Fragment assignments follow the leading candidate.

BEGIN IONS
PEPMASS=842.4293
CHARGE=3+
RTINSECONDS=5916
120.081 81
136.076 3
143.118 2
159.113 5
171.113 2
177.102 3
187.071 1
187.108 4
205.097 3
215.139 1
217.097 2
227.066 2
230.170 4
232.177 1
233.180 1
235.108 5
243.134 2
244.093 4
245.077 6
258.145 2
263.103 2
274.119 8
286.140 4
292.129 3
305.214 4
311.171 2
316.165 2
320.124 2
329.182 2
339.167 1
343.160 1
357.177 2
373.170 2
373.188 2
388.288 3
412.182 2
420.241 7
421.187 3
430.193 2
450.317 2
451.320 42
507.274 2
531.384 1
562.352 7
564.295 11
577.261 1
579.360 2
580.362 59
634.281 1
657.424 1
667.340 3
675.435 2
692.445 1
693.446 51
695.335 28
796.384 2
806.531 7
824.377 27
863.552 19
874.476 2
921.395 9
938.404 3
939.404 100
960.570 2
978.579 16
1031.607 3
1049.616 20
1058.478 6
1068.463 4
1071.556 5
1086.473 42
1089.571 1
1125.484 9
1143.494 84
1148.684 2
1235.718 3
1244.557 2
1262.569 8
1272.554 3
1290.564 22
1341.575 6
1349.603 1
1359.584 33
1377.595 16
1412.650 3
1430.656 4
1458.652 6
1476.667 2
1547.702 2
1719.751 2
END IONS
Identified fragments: 451.32 y1; 580.36 y2; 693.45 y3; 806.53 y4; 863.55 y5; 978.58 y6; 1049.62 y7; 1148.68 y8; 1235.72 y9; 420.24 b1; 507.27 b2; 564.30 b3; 695.34 b4; 824.38 b5; 939.40 b6; 1086.47 b7; 1143.49 b8; 1290.56 b9; 1377.60 b10; 1476.67 b11; 1547.70 b12; 1719.75 b14; 562.35 y2-H2O; 675.44 y3-H2O; 960.57 y6-H2O; 1031.61 y7-H2O; 921.40 b6-H2O; 1068.46 b7-H2O; 1125.48 b8-H2O; 1272.55 b9-H2O; 1359.58 b10-H2O; 1458.65 b11-H2O; 667.34 a4; 796.38 a5; 1058.48 a7; 1262.57 a9; 1349.60 a10; 143.12 int. VA-CO; 159.11 int. SV-CO; 171.11 int. VA; 177.10 int. FG-CO; 187.07 int. AD; 187.11 int. SV; 205.10 int. FG; 215.14 int. LE-CO; 217.10 int. FS-H2O; 227.07 int. ED-H2O; 235.11 int. FS; 243.13 int. LE; 244.09 int. ADG; 245.08 int. ED; 258.15 int. SVA; 263.10 int. DF; 274.12 int. GFS-H2O; 286.14 int. VAD; 292.13 int. GFS; 320.12 int. DFG; 343.16 int. VADG; 357.18 int. ADGL; 373.17 int. SVAD; 120.08 F immonium; 305.21 cleaved tag
Putative peptide: [TMTpro]-DSGMEDFGFSVADGLLEK[TMTpro] (0.99)
Mods: a TMTpro tag on the N-terminus and a TMTpro tag on K18; Monoisotopic mass: 2524.2653 Da; Backbone bonds with an ion: 17 of 17; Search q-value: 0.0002; Source protein: Glutamate receptor-interacting protein 1 (Grip1, P97879); Residues: 994-1011; Order not shown by the fragments: none

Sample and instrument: The sample originates from Rattus norvegicus. Sample conditions: material: hippocampus; time: young adult (8 weeks old at start); tmt mix: ethanol gavage and water gavage rats; fraction: 21. Proteolysis: trypsin. The peptides were measured on Q Exactive HF.